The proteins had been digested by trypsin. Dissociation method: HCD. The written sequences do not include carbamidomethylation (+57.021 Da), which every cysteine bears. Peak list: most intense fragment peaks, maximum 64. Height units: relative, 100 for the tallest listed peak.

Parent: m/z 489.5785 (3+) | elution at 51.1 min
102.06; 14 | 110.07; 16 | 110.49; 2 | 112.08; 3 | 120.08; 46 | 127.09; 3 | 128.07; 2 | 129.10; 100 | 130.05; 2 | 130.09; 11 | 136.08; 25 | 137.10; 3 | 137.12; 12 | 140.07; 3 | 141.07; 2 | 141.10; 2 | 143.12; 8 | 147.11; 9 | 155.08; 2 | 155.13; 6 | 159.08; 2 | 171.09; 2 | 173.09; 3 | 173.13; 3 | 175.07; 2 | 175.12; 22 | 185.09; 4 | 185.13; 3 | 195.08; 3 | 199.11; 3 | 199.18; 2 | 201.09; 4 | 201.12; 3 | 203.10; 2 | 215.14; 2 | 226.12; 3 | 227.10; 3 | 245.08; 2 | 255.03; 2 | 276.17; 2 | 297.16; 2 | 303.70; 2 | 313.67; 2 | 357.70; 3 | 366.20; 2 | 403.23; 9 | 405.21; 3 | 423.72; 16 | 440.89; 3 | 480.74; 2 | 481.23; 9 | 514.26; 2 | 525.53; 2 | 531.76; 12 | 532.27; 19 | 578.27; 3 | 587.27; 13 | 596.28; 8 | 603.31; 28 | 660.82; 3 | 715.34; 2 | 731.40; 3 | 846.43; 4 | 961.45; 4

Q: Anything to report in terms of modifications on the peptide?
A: Yes, namely deamidation on N5.

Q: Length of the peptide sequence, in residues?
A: It contains 12 residues.

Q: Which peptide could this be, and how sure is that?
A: FKETN(+0.98)DKAELDR (prob. 99%)

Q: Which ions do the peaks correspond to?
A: 120.08 = immonium F, 603.31 = y5, 175.12 = y1, 532.27 = y4, 423.72 = y7(2+), 102.06 = immonium E, 587.27 = y10-18(2+), 531.76 = y9(2+), 481.23 = y8(2+), 403.23 = y3, 596.28 = y10(2+), 846.43 = y7, 961.45 = y8, 201.09 = int. AE, 731.40 = y6, 173.09 = int. AE-28, 405.21 = b3, 357.70 = y6-17(2+), 276.17 = b2, 366.20 = y6(2+), 514.26 = y4-18

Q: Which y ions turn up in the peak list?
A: y1, y3, y4, y5, y6, y7, y8, y9 and y10.

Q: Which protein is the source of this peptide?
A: Protein Red (IK, Q13123), residues 519 to 530.

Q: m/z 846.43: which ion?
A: m/z 846.43 is assigned as y7, that is, the last 7 residues (DKAELDR), charge 1+.